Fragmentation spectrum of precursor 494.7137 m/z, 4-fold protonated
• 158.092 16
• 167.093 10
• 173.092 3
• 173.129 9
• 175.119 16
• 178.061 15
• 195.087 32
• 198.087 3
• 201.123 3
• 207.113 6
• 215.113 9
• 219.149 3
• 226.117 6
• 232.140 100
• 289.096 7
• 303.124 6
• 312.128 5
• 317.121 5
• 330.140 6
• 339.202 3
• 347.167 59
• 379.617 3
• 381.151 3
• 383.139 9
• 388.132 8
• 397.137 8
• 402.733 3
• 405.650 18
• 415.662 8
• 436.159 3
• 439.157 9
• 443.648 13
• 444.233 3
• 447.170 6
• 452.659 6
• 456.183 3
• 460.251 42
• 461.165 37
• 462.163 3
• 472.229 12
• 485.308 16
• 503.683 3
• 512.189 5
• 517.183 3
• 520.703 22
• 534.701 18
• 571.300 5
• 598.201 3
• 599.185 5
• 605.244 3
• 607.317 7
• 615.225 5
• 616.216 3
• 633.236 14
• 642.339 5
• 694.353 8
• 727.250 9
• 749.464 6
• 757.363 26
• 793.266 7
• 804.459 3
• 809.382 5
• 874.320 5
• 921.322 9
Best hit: GHGEDHC[+57.0215]QFVDSFLDGR
Assignment confidence: confident, 99%
Alternative assignments: nothing close
Intensity explained: 62%
Cleavages seen: 13 of 16
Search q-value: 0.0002
Source protein: Target of Nesh-SH3 (ABI3BP, Q7Z7G0)
Protein positions: 1000-1016
Residues whose order the peaks leave open: G1-H2, G3-E4, D5-H6
Marked peaks: 158.092 y1-NH3; 167.093 a2; 175.119 y1; 195.087 b2; 215.113 y2-NH3; 232.140 y2; 289.096 int. C[+57.0215]Q; 317.121 b6²⁺; 330.140 y3-NH3; 347.167 y3; 381.151 b4; 388.132 b7-H2O²⁺; 397.137 b7²⁺; 439.157 int. HGED; 460.251 y4; 461.165 b8²⁺; 534.701 b9²⁺; 605.244 a6; 607.317 y5; 615.225 b6-H2O; 633.236 b6; 694.353 y6; 793.266 b7; 809.382 y7; 921.322 b8

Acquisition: The biological source of the sample is Homo sapiens. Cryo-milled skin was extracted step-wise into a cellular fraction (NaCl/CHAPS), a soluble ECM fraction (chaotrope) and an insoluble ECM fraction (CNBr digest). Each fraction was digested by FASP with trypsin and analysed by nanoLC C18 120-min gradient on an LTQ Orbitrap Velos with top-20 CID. The proteins underwent trypsin digestion. The mass spectrometer was LTQ Orbitrap Velos.